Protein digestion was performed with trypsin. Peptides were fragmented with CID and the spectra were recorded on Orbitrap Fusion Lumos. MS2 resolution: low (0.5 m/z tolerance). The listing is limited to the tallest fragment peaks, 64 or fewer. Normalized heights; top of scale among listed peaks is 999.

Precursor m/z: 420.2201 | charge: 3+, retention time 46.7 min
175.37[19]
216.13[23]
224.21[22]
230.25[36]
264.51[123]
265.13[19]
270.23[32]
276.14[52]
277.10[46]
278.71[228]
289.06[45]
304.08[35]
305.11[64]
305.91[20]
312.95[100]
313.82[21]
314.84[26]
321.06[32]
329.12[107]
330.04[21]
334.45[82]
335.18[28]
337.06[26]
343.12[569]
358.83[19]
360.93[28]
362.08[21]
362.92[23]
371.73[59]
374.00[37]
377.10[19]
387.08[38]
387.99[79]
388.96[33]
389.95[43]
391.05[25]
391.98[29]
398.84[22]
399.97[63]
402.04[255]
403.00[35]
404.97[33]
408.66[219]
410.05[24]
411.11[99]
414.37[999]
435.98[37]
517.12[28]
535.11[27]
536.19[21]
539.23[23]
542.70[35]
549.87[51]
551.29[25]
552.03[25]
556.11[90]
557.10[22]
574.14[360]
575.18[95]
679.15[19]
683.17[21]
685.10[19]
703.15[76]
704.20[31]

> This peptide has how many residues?
The peptide has 8 residues.

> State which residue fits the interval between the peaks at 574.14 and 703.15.
Subtraction gives 129.01, which matches the residue mass of glutamate (E) (129.04).

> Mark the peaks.
289.06 is y2, 387.99 is y3, 517.12 is y4, 574.14 is y5, 703.15 is y6, 556.11 is b2, 343.12 is b3++, 278.71 is b2++ or y5-H2O++, 414.37 is parent-H2O+++, 557.10 is b2 isotope, 575.18 is y5 isotope, 704.20 is y6 isotope

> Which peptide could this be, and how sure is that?
(+304.21)-NHEGEVNR [high]

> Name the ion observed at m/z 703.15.
The peak at m/z 703.15 comes from y6, that is, the last 6 residues (EGEVNR), charge 1+.

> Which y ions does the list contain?
y2, y3, y4, y5 and y6.

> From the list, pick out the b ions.
b2 and b3.